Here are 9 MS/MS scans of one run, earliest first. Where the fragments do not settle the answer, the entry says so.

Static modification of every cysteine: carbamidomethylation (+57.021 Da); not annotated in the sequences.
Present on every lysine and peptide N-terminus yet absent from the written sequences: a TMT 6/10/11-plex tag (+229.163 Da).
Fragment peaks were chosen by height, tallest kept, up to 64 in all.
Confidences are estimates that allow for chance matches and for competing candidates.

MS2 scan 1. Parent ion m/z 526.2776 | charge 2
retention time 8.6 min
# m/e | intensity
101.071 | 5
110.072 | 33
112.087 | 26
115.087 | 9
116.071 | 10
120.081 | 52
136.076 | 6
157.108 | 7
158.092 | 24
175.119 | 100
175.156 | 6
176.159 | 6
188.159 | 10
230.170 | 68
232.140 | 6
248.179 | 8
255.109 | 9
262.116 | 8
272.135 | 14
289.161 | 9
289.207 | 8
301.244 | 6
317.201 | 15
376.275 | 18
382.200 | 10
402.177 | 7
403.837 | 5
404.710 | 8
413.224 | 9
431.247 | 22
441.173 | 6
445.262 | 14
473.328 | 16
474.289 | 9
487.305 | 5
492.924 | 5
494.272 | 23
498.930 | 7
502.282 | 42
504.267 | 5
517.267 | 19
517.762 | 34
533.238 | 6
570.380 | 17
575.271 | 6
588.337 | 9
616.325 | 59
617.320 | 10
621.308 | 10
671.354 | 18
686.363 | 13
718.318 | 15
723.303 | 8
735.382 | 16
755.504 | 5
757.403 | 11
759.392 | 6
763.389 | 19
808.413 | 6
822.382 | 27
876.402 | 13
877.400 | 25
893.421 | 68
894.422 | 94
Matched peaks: [(175.119, "y1 +R"), (289.161, "y2 +N"), (621.308, "y5 +ANF"), (317.201, "b1 +S"), (431.247, "b2 +N"), (502.282, "b3 +A"), (616.325, "b4 +N"), (763.389, "b5 +F"), (157.108, "y1-H2O"), (158.092, "y1-NH3"), (272.135, "y2-NH3"), (289.207, "a1"), (474.289, "a3"), (517.267, "precursor-H2O++"), (517.762, "precursor-NH3++"), (112.087, "imm(R-NH3)"), (120.081, "imm(F)"), (230.170, "cleaved tag")]
Peptide: SNANFNR 80%

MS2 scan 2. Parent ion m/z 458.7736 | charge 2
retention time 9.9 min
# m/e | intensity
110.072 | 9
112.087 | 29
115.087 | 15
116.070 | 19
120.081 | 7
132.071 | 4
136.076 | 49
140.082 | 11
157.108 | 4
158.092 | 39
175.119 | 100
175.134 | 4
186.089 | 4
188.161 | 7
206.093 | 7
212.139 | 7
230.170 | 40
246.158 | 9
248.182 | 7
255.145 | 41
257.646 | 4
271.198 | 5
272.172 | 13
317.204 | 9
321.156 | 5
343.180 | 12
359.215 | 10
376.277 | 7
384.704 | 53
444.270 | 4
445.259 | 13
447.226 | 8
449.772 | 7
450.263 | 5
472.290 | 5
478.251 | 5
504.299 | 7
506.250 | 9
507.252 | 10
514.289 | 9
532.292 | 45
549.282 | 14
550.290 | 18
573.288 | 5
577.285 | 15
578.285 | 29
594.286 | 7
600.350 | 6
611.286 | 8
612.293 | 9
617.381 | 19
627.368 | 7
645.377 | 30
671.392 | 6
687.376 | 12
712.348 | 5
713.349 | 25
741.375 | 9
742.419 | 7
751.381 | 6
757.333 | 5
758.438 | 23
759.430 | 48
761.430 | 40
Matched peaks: none
Peptide: unidentified

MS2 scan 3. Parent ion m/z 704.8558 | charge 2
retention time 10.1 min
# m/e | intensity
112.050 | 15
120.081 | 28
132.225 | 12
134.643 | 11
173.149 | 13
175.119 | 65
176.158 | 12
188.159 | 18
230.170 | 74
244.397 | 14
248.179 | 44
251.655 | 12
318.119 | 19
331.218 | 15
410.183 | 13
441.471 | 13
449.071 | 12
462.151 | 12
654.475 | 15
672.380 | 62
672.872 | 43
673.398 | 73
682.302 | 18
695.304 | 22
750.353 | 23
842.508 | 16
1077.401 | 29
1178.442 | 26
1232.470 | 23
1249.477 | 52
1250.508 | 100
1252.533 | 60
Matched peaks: none
Peptide: not identified

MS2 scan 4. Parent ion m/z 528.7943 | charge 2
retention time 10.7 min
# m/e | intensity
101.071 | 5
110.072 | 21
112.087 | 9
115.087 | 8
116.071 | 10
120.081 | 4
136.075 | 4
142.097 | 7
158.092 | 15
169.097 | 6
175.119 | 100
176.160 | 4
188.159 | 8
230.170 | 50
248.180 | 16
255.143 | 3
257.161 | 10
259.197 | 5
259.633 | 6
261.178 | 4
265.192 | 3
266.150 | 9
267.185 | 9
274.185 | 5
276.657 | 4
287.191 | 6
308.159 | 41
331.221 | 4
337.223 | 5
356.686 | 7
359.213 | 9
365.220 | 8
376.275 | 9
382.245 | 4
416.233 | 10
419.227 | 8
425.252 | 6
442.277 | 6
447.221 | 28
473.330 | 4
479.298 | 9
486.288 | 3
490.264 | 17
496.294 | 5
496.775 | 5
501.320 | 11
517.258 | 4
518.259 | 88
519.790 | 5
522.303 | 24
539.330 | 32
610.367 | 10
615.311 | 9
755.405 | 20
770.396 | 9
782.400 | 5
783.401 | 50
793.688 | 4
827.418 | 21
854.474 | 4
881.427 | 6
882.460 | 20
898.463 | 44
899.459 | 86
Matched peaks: [(175.119, "y1 +R"), (539.330, "y5"), (610.367, "y6 +A"), (770.396, "y7 +C"), (287.191, "b1 +G"), (447.221, "b2 +C"), (518.259, "b3 +A"), (158.092, "y1-NH3"), (522.303, "y5-NH3"), (259.197, "a1"), (419.227, "a2"), (490.264, "a3"), (519.790, "precursor-H2O++"), (266.150, "internal-PPA"), (365.220, "internal-AVPP"), (112.087, "imm(R-NH3)"), (230.170, "cleaved tag")]
Peptide: GCAVPPAR 20%; alternatively GCAPVPAR 20%

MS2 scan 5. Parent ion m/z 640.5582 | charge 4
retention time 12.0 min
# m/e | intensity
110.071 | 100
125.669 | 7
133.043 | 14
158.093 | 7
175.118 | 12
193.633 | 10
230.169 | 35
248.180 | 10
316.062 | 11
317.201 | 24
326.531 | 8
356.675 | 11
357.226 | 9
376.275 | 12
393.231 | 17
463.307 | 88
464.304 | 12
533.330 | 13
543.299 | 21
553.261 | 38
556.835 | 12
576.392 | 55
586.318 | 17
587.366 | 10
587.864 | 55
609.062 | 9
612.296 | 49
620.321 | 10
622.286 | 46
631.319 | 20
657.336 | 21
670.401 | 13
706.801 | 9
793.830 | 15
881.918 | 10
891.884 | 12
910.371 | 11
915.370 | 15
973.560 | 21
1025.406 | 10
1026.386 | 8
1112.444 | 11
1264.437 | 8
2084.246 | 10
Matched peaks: [(376.275, "y1 +K"), (463.307, "y2 +S"), (576.392, "y3 +I"), (357.226, "y4++ +H"), (973.560, "y6 +PY"), (317.201, "b1 +S"), (543.299, "b3 +PE"), (657.336, "b4 +N"), (793.830, "b11++"), (915.370, "b13-NH3++"), (110.071, "imm(H)"), (133.043, "imm(C(cam))"), (230.169, "cleaved tag")]
Peptide: SPENCNQNM(+15.99)HEPYHISK 98%
Error: -0.4 ppm; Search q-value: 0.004

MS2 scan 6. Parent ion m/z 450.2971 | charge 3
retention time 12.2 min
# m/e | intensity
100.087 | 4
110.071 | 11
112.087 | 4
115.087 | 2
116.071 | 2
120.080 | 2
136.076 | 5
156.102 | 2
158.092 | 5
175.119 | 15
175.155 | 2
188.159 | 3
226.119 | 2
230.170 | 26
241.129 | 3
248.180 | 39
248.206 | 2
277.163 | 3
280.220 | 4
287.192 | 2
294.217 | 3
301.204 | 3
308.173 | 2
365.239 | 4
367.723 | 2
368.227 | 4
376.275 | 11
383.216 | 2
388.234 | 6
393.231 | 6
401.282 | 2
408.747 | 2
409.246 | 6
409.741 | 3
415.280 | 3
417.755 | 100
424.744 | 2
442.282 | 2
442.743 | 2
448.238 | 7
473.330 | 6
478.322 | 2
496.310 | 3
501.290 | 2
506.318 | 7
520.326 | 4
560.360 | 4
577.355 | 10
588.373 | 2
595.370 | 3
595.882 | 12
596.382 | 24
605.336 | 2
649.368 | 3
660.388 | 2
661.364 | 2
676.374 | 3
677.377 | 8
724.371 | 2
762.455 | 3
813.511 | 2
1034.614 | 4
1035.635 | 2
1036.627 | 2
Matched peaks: none
Peptide: no confident match

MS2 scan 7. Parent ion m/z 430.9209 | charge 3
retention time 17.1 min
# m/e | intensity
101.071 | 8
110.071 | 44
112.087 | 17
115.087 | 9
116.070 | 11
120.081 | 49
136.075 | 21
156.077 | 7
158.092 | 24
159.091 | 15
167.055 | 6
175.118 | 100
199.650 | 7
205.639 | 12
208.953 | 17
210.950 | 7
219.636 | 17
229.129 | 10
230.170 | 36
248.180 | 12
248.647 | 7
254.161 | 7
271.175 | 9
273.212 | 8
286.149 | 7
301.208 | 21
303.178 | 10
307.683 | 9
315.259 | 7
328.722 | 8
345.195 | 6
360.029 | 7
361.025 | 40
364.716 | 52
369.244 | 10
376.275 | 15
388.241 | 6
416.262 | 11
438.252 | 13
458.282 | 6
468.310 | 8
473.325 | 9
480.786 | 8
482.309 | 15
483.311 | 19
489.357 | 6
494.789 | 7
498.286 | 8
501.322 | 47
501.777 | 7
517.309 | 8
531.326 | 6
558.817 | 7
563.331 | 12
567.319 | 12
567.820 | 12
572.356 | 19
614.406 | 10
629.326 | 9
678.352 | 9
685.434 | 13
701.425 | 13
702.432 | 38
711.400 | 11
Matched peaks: [(175.118, "y1 +R"), (303.178, "y2 +Q"), (416.262, "y3 +L"), (563.331, "y4 +F"), (678.352, "y5 +D"), (364.716, "b4++"), (438.252, "b5++ +F"), (494.789, "b6++ +L"), (558.817, "b7++ +Q"), (158.092, "y1-NH3"), (286.149, "y2-NH3"), (468.310, "b2-NH3"), (711.400, "b4-NH3"), (101.071, "imm(Q)"), (112.087, "imm(R-NH3)"), (120.081, "imm(F)"), (230.170, "cleaved tag")]
Peptide: RVQDFLQR 85%
Error: +0.1 ppm; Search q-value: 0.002

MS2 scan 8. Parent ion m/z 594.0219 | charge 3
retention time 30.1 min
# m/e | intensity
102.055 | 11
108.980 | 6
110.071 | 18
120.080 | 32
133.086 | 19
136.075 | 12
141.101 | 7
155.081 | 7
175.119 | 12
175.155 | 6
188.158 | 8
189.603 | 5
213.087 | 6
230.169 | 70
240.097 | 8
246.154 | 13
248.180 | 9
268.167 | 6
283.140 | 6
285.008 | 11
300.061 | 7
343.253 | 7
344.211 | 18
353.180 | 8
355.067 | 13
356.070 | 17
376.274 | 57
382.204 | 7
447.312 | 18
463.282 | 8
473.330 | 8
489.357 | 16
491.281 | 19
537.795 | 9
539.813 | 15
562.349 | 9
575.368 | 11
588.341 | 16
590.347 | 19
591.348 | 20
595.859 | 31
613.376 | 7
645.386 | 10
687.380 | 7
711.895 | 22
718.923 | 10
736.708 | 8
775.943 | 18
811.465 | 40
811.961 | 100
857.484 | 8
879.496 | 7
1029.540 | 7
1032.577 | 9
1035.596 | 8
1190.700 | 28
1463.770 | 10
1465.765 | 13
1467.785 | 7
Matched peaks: none
Peptide: unidentified

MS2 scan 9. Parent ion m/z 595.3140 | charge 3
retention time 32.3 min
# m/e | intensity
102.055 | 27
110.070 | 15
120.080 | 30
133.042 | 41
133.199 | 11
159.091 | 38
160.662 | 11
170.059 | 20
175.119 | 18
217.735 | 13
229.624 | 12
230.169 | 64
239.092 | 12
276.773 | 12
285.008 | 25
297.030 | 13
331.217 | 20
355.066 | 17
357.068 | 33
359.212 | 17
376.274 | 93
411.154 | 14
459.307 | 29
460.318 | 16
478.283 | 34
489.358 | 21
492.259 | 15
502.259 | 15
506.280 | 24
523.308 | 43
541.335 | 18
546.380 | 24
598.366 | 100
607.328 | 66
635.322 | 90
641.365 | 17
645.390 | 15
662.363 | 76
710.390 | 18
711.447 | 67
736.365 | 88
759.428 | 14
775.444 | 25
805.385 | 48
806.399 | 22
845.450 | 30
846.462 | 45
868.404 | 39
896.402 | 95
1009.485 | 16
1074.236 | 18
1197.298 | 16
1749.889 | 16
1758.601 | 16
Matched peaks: [(175.119, "y1 +R"), (492.259, "y4 +AM(+15.99)V"), (662.363, "y6 +GL"), (775.444, "y7 +L"), (331.217, "b1 +T"), (478.283, "b2 +F"), (607.328, "b3 +E"), (736.365, "b4 +E"), (896.402, "b5 +C"), (1009.485, "b6 +I"), (598.366, "y6-CH4SO"), (711.447, "y7-CH4SO"), (868.404, "a5"), (102.055, "imm(E)"), (120.080, "imm(F)"), (133.042, "imm(C(cam))"), (230.169, "cleaved tag")]
Peptide: TFEECILGLAM(+15.99)VR 99%
Error: -0.5 ppm; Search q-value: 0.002

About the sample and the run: The sample analysed here came from Gallus gallus. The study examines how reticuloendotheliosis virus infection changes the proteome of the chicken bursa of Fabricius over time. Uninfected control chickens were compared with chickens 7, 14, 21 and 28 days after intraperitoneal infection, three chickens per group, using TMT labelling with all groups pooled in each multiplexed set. Experimental condition: strain: specific-pathogen-free chicken; material: bursa of Fabricius; fraction: 8. Peptides were generated by digestion with trypsin. Fragmentation: HCD; instrument: Q Exactive Plus.